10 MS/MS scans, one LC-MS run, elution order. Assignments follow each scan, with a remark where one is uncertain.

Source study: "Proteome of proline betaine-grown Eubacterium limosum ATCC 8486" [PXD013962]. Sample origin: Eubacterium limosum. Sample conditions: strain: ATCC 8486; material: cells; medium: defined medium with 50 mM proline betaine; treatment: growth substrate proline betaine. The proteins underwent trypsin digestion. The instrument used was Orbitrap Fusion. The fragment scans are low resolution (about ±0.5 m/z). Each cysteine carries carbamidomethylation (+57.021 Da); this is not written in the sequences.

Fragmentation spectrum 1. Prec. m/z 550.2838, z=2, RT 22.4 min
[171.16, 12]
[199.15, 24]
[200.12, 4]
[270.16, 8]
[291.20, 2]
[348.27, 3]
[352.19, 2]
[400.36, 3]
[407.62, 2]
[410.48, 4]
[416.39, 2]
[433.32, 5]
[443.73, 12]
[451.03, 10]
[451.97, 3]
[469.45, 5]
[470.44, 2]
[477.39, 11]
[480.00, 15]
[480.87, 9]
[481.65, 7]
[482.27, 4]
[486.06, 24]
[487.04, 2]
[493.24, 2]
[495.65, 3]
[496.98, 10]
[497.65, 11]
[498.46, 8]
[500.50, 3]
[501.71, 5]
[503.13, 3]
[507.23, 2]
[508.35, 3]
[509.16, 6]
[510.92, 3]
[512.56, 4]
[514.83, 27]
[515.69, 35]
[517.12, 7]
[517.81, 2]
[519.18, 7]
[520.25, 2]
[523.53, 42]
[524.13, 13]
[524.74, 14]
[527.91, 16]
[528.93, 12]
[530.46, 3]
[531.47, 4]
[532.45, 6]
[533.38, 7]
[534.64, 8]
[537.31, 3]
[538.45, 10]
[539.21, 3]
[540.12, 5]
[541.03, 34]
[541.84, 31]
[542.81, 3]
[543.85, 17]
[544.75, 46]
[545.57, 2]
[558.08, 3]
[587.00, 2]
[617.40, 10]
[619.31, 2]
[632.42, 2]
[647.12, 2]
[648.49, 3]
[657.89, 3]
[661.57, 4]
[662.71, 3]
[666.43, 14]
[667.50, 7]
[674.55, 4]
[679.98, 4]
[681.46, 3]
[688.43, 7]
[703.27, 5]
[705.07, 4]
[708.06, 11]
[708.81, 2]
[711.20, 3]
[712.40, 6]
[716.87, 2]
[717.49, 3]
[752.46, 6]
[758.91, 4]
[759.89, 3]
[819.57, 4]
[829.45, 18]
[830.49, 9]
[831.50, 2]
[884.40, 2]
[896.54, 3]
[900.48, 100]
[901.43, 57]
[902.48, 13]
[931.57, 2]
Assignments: 171.16 a2, 199.15 b2, 270.16 b3, 291.20 y3, 348.27 y4, 433.32 b4, 451.03 y9++, 477.39 y5-H2O, 541.03 precursor-H2O++, 666.43 y7, 667.50 y7 isotope, 829.45 y8, 830.49 y8 isotope, 900.48 y9, 901.43 y9 isotope
Candidate peptides:
- VVAYNGFGSGK picked at isotope +1 (confidence 99%)
Molecular formula: C50H75N13O15

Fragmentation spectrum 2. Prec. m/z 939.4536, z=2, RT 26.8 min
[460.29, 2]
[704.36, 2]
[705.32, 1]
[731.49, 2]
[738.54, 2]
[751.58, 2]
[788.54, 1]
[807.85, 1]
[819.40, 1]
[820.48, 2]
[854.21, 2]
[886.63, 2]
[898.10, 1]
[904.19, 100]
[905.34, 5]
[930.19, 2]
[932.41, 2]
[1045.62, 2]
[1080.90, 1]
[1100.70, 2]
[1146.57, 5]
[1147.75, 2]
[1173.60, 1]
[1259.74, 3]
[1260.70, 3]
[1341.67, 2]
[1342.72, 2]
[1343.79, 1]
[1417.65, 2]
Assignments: 460.29 y4, 704.36 y6, 705.32 y6 isotope, 819.40 y7, 932.41 y8, 1045.62 y9, 1146.57 y10, 1147.75 y10 isotope, 1173.60 b10, 1259.74 y11, 1260.70 y11 isotope, 1417.65 b12
Candidate peptides:
- MEDNKITLLDEDGVER picked at isotope +1 (confidence 90%)
Molecular formula: C77H129N21O31S

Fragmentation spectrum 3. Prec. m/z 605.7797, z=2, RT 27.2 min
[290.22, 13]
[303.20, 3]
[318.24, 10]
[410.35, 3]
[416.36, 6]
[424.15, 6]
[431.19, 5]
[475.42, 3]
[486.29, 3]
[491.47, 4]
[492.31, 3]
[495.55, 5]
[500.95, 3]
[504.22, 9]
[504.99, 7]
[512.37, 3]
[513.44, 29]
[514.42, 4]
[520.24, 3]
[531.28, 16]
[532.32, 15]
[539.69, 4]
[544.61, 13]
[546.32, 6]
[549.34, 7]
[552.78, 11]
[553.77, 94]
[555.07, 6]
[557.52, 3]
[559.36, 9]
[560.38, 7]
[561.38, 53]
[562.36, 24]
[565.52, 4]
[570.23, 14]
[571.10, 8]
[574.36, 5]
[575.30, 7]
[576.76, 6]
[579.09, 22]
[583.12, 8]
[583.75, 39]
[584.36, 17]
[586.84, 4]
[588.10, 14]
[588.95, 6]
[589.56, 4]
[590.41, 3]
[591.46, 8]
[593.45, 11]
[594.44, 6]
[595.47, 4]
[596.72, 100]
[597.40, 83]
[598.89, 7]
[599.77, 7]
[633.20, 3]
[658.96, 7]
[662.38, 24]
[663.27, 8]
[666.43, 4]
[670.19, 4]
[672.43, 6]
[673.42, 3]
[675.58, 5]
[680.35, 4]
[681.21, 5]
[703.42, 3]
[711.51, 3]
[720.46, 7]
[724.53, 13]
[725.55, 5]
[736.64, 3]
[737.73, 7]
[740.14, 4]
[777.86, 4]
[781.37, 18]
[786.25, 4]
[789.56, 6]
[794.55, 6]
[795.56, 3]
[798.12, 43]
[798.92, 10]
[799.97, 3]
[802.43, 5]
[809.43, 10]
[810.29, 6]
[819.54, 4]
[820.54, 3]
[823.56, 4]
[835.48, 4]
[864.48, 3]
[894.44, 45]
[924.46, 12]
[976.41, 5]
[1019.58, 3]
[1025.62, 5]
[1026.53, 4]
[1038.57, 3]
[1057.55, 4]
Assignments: 303.20 y2, 416.36 y3, 513.44 y8++ or y4-H2O, 531.28 y4, 549.34 b5, 561.38 y9-H2O++, 570.23 y9++, 596.72 precursor-H2O++, 662.38 y5, 680.35 b6, 809.43 y6, 810.29 y6 isotope, 924.46 y7
Candidate peptides:
- ANTN[Deamidated]FMDLQR (confidence 85%)
- AN[Deamidated]TNFMDLQR (confidence 10%)
The fragments leave the site open.
Molecular formula: C50H79N15O18S; Error: +0.0 ppm

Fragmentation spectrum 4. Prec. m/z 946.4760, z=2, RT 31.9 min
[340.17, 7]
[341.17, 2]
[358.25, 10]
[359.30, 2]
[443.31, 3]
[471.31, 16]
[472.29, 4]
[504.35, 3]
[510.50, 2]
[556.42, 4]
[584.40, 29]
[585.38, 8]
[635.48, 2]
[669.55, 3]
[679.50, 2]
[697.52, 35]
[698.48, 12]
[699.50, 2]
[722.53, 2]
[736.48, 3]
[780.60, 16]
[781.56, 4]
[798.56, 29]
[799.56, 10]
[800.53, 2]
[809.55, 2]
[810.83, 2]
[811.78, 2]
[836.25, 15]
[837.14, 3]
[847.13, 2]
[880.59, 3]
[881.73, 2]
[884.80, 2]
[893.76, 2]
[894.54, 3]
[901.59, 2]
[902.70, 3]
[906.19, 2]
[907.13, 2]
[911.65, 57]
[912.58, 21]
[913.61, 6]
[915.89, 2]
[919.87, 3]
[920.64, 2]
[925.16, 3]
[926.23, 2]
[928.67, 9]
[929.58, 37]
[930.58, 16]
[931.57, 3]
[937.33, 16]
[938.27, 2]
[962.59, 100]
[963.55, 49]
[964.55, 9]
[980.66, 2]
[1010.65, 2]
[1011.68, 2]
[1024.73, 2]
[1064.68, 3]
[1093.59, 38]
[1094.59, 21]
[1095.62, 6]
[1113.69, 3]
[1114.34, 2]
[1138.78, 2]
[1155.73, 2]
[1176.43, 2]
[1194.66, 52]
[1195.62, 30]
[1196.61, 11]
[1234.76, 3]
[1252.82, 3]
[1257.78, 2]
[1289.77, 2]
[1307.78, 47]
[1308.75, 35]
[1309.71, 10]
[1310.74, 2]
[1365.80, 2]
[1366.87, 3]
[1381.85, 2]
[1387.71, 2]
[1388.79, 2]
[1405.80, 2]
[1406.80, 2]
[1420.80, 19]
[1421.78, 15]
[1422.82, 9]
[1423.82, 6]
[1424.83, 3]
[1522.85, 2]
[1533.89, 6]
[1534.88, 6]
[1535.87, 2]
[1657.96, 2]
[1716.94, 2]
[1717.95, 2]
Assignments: 340.17 b3-H2O, 358.25 b3, 359.30 b3 isotope, 443.31 a4, 471.31 b4, 472.29 b4 isotope, 504.35 y4, 556.42 a5, 584.40 b5, 585.38 b5 isotope, 669.55 a6, 679.50 b6-H2O, 697.52 b6, 698.48 b6 isotope, 736.48 y6, 780.60 b7-H2O, 781.56 b7-H2O isotope, 798.56 b7, 799.56 b7 isotope, 836.25 y14++, 911.65 b8-H2O, 912.58 b8-H2O isotope, 929.58 b8, 930.58 b8 isotope, 937.33 precursor-H2O++, 962.59 y8, 963.55 y8 isotope, 1093.59 y9, 1094.59 y9 isotope, 1194.66 y10, 1195.62 y10 isotope, 1307.78 y11, 1308.75 y11 isotope, 1387.71 b12, 1388.79 b12 isotope, 1420.80 y12, 1421.78 y12 isotope, 1533.89 y13, 1534.88 y13 isotope, 1716.94 b15, 1717.95 b15 isotope
Candidate peptides:
- GYHLILTMPETMSIER picked at isotope +1 (confidence 99%)
Molecular formula: C83H135N21O25S2

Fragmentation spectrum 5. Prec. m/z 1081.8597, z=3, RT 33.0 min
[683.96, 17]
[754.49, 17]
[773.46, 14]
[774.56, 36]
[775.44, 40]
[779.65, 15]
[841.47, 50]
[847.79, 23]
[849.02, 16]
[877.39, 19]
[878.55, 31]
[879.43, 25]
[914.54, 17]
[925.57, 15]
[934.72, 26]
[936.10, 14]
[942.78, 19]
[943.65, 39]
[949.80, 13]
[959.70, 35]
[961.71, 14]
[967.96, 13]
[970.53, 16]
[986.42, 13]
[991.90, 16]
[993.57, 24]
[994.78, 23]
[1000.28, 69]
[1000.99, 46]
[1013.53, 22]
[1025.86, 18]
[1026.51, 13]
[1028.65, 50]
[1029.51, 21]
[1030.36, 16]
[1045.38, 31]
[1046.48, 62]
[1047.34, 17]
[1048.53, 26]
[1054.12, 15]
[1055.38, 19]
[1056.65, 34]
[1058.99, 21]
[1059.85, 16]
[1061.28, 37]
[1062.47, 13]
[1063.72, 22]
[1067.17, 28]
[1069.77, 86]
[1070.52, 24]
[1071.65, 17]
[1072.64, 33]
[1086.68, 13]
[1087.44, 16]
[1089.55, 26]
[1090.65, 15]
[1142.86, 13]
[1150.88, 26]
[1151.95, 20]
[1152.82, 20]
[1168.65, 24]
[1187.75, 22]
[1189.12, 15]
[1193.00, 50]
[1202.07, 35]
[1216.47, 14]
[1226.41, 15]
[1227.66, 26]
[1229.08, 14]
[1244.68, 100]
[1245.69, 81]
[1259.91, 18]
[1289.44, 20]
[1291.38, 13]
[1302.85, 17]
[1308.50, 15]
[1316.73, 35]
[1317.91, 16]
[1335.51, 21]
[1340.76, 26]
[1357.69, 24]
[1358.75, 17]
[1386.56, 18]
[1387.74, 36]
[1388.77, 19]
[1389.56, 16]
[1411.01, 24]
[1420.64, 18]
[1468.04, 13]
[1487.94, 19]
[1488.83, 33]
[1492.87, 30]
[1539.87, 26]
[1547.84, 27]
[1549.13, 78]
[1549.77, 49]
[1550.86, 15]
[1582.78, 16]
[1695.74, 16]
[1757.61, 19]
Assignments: 754.49 y6, 779.65 y15++, 841.47 y7, 878.55 y17++, 943.65 b17++, 1000.28 b18++, 1028.65 b19++, 1086.68 y10, 1202.07 b23++, 1244.68 y12, 1245.69 y12 isotope, 1316.73 y24++, 1357.69 y13, 1549.13 b29++
Candidate peptides:
- AVAQLKPDMMICEPTSLIGTGSTSSEDYIK picked at isotope +1 (confidence 90%)
Molecular formula: C138H228N34O49S3

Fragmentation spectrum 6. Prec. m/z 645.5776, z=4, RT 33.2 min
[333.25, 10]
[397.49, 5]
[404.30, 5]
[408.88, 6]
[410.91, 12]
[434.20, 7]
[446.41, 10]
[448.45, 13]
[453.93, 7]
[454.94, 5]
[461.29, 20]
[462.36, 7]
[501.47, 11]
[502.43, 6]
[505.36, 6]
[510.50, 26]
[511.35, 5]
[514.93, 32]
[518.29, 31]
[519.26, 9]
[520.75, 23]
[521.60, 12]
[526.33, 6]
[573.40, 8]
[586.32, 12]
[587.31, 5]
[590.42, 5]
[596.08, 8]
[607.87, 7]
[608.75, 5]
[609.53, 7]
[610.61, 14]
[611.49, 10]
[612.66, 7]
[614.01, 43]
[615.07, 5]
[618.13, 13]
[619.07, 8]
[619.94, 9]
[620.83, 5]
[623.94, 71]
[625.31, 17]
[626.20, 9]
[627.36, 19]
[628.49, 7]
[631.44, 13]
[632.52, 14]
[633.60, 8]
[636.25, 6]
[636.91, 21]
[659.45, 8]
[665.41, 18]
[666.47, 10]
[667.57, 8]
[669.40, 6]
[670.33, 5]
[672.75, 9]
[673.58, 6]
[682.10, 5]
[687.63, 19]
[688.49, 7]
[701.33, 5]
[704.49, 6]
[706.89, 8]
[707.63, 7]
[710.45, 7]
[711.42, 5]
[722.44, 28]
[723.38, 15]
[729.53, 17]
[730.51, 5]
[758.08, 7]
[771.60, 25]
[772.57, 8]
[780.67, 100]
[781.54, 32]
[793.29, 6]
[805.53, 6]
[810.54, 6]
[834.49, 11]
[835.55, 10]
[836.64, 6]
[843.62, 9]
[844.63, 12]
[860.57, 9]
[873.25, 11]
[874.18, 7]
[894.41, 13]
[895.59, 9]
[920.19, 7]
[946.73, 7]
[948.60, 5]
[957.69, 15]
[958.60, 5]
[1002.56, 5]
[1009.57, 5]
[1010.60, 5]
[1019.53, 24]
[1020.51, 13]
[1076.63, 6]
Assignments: 333.25 y6++, 404.30 y3, 461.29 y4, 462.36 y4 isotope, 518.29 y5, 519.26 y5 isotope, 586.32 b6, 587.31 b6 isotope, 618.13 y13++, 665.41 y6, 666.47 y6 isotope, 669.40 b7-H2O, 722.44 y7, 723.38 y7 isotope, 780.67 y16++, 834.49 b8, 844.63 y17++, 873.25 y18++, 894.41 y9, 957.69 b20++, 1019.53 b10, 1020.51 b10 isotope
Candidate peptides:
- LASENATFGQPEVGLGITAGFGGTQR picked at isotope +1 (confidence 99%)
Molecular formula: C112H176N32O38

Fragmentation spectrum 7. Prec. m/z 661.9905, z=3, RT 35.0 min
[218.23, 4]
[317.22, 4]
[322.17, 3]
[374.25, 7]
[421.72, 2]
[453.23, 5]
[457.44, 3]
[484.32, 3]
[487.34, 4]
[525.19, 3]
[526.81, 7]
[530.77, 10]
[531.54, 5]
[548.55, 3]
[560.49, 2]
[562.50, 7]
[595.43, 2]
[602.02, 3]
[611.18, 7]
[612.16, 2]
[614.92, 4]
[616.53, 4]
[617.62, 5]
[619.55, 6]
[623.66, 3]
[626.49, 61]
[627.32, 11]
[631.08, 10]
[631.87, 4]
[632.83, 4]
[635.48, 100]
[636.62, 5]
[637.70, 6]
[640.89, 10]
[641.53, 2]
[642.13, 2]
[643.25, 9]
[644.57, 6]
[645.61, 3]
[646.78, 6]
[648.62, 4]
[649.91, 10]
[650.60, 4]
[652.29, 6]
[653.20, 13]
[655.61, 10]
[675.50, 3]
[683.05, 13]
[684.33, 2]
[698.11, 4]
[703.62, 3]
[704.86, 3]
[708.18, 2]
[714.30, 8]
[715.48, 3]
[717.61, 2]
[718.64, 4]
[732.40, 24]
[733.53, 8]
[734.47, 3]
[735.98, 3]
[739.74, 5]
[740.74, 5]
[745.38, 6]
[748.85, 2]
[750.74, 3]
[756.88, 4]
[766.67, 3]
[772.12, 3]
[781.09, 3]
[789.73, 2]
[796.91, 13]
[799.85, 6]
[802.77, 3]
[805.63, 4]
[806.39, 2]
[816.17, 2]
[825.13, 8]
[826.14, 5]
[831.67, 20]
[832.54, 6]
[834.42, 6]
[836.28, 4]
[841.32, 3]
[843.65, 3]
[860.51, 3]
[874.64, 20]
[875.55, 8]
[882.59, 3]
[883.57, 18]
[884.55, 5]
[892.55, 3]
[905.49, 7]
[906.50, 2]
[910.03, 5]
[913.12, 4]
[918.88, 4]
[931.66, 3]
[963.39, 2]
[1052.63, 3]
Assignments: 218.23 y2, 317.22 y3, 322.17 b3, 374.25 y4, 487.34 y5, 530.77 b10-H2O++, 616.53 y6, 626.49 y11++, 655.61 precursor-H2O+++, 683.05 y12++, 732.40 b7, 733.53 b7 isotope, 745.38 y7, 831.67 y15++, 860.51 b8, 874.64 b16-H2O++, 883.57 b16++, 905.49 y8, 906.50 y8 isotope, 1052.63 y9
Candidate peptides:
- GYTPEAIQAFCEEIGVAK picked at isotope +1 (confidence 99%)
Molecular formula: C88H135N21O29S

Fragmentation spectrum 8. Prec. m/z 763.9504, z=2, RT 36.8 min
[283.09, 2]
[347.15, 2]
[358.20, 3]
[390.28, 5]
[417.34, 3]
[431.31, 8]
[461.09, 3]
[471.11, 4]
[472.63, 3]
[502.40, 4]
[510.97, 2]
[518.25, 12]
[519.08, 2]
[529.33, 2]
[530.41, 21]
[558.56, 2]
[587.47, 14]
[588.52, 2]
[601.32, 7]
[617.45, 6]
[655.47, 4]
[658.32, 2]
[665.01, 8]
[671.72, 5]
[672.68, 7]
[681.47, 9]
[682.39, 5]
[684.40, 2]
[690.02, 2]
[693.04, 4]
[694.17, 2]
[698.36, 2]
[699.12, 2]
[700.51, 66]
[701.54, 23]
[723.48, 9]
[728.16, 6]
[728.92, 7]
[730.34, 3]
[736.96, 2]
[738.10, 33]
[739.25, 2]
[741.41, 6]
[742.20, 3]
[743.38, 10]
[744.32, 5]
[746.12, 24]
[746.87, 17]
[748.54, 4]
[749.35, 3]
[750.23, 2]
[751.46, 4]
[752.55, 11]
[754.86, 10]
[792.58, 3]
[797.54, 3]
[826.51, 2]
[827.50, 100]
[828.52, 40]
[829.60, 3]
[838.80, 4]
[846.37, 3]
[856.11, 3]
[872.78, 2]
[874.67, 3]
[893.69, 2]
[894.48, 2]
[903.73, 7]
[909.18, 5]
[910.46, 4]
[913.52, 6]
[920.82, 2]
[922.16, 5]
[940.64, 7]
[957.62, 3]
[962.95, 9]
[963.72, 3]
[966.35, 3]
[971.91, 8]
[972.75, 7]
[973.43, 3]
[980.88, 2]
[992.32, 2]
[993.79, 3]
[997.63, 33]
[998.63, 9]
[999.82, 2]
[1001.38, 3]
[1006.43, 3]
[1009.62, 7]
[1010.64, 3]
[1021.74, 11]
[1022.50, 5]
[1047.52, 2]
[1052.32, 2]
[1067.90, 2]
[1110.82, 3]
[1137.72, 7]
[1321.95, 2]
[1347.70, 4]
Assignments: 390.28 y4, 417.34 b4, 502.40 a5, 518.25 y6, 519.08 y6 isotope, 530.41 b5, 587.47 b6, 588.52 b6 isotope, 617.45 y7, 700.51 b7, 701.54 b7 isotope, 754.86 precursor-H2O++, 797.54 b8, 827.50 y9, 828.52 y9 isotope, 940.64 y10, 997.63 y11, 998.63 y11 isotope, 1009.62 b10, 1010.64 b10 isotope, 1137.72 b12
Candidate peptides:
- VVFALGIPLVGAN[Deamidated]GAK (confidence 90%)
Molecular formula: C72H119N17O19; Error: -0.4 ppm

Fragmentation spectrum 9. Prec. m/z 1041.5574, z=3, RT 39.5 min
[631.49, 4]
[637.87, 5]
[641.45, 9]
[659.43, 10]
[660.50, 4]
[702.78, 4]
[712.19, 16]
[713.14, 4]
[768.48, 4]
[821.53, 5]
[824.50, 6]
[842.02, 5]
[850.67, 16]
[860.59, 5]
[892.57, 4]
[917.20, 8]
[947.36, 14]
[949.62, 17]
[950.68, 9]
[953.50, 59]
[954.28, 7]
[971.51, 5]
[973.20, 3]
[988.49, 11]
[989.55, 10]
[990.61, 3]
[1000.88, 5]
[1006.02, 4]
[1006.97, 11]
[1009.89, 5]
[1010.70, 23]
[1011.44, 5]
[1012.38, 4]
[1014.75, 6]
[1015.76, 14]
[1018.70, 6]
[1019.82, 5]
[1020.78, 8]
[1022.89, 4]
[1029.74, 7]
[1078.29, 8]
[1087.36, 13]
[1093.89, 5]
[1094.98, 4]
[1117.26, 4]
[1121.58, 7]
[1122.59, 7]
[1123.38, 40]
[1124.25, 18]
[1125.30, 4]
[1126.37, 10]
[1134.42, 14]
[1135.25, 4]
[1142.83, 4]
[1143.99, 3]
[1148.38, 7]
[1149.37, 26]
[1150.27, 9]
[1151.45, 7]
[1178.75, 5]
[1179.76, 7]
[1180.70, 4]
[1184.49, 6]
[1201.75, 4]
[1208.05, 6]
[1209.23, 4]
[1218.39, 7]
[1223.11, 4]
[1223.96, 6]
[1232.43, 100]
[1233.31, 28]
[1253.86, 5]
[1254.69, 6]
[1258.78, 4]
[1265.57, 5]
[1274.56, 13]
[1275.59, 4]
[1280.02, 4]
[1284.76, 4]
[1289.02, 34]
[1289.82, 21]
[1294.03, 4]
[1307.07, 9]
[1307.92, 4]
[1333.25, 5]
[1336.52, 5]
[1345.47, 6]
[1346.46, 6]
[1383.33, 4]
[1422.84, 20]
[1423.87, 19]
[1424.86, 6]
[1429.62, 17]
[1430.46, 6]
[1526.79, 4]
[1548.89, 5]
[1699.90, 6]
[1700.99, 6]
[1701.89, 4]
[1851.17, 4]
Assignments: 641.45 b6-H2O, 659.43 b6, 660.50 b6 isotope, 712.19 y14++, 768.48 y15++, 821.53 y7, 850.67 b16++, 892.57 y8, 917.20 y18++, 949.62 y9, 950.68 y9 isotope, 953.50 y28+++, 1020.78 y10, 1087.36 b21++, 1121.58 y11, 1134.42 y22++, 1178.75 y12, 1232.43 y24++, 1289.02 y25++, 1345.47 y26++, 1422.84 y14, 1429.62 y28++, 1699.90 b16, 1700.99 b16 isotope
Candidate peptides:
- YTPAILPVPAHEPAELPFGTAGALTAFLEK picked at isotope +1 (confidence 99%)
Molecular formula: C148H225N33O41

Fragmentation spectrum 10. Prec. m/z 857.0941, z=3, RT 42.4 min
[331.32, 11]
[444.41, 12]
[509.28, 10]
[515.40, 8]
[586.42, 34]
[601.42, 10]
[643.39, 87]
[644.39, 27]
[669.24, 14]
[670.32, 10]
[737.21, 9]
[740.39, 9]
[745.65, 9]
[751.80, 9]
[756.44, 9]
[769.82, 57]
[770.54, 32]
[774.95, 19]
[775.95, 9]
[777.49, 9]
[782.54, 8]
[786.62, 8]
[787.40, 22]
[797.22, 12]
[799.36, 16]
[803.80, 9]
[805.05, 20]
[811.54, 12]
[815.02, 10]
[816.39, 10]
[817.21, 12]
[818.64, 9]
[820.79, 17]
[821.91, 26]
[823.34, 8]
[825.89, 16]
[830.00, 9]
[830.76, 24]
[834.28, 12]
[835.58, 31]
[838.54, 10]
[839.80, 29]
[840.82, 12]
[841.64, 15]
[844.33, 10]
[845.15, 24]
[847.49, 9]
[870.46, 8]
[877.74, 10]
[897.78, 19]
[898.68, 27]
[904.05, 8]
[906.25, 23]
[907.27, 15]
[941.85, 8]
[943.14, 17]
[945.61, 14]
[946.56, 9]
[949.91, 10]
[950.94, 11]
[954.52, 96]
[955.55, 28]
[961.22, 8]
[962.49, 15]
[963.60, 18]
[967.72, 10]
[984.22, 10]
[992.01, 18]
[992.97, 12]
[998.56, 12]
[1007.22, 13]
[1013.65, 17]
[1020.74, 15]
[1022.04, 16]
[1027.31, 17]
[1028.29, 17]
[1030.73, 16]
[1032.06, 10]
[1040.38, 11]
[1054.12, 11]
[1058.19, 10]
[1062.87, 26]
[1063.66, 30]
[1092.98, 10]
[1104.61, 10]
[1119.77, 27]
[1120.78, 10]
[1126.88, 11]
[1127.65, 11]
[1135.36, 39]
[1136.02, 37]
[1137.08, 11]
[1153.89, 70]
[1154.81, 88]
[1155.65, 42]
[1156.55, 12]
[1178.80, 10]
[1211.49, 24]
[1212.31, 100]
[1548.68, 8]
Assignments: 331.32 y3, 444.41 y4, 509.28 b5, 515.40 y5, 586.42 y6, 643.39 y7, 644.39 y7 isotope, 669.24 b6, 756.44 y8, 774.95 b13++, 799.36 b7-NH3, 816.39 b7, 945.61 b8, 946.56 b8 isotope, 954.52 b16-H2O++, 963.60 b16++, 992.01 b17++, 1020.74 y10, 1030.73 y18++, 1119.77 b20++, 1135.36 y20++, 1154.81 b21++, 1211.49 b22++, 1548.68 b13
Candidate peptides:
- GIQPICFEN[Deamidated]ACWAYTLGAALAIK picked at isotope +1 (confidence 80%)
- GIQ[Deamidated]PICFENACWAYTLGAALAIK picked at isotope +1 (confidence 10%)